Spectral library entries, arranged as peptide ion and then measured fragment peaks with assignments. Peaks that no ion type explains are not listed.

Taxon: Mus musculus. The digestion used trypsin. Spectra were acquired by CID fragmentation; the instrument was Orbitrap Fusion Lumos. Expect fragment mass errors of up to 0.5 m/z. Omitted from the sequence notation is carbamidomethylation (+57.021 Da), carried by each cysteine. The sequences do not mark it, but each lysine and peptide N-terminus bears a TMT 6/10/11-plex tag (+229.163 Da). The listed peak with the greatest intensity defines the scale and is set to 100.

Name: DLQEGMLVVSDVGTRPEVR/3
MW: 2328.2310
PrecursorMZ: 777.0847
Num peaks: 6
274.0 16 y2+
457.4 39 y8++
749.7 71 b12-H2O++
992.9 22 y18++
1028.5 100 y9+ or b17++
1078.1 18 b18++
Estimated probability: 0.98

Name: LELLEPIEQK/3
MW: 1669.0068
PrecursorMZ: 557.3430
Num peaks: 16
343.1 43 b1+
376.2 38 y1+
414.2 31 b5++
422.3 100 y5++
444.3 33 a2+
472.3 13 b2+
487.2 13 y2-NH3+ or y6++
504.3 31 y2+
519.4 32 b7++
543.4 18 y7++
551.6 14 parent-H2O+++
584.0 15 b8++
633.3 20 y3+
648.1 12 b9++
827.4 53 b5+
828.5 22 b5+ iso1
Estimated probability: 0.99

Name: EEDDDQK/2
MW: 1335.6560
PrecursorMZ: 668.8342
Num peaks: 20
331.1 4 a1+
359.1 9 b1+
376.1 9 y1+
486.3 5 y2-H2O+
487.1 11 y2-NH3+
488.0 17 b2+
504.3 86 y2+
505.3 3 y2+ iso1
585.2 3 b3-H2O+
601.3 3 y3-H2O+
603.2 42 b3+
619.4 35 y3+
660.1 43 parent-H2O++
718.2 39 b4+
719.3 5 b4+ iso1
734.5 30 y4+
833.3 100 b5+
849.3 10 y5+
978.4 10 y6+
979.3 6 y6+ iso1
Estimated probability: 0.99

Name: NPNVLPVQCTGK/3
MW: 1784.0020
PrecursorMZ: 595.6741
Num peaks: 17
376.2 27 y1+
433.1 46 y2+
434.3 5 y2+ iso1
482.5 18 b7++
509.9 100 y7++
534.3 25 y3+
555.1 11 b3+
626.5 49 b9++
654.4 22 b4+
655.5 6 b4+ iso1
694.4 21 y4+
767.4 82 b5+
768.5 17 b5+ iso1
822.3 7 y5+
963.4 7 b7+
1018.4 15 y7+
1019.4 5 y7+ iso1
Estimated probability: 0.99